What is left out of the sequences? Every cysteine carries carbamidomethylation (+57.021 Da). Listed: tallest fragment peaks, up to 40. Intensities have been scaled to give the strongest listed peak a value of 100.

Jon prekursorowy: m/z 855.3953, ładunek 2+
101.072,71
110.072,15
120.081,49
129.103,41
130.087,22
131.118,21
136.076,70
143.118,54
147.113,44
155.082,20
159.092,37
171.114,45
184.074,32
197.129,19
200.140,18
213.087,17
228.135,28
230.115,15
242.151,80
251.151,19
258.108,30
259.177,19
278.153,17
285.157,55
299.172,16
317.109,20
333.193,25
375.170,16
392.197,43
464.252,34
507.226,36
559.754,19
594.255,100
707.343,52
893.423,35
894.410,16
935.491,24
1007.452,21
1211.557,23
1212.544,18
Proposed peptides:
  AGLQEGFNWLSDNMK (probable, 90%)
Molecular formula: C75H112N20O24S; Error: -6.9 ppm; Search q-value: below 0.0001; Protein: ADP-ribosylation factor 6 (NCU07173, Q1K5W4); Taxon: Neurospora crassa; Order not fixed by the main ion series: A1-L3, Q4-E5, G6-F7
Identified fragments: 594.255: y5; 242.151: b3; 101.072: a2; 143.118: internal GL-CO; 707.343: y6; 120.081: imm. F; 171.114: internal GL; 147.113: y1; 392.197: y3; 129.103: y1-H2O; 159.092: imm. W; 507.226: y4; 893.423: y7; 258.108: internal QE; 1211.557: y10; 130.087: y1-NH3; 1007.452: y8; 317.109: internal SDN; 278.153: y2; 375.170: y3-NH3; 299.172: internal GLQ; 230.115: internal QE-CO

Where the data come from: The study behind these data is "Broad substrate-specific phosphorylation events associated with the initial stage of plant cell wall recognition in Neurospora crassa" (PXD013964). Sample origin: Neurospora crassa. enzyme=trypsin. The data come from Q Exactive.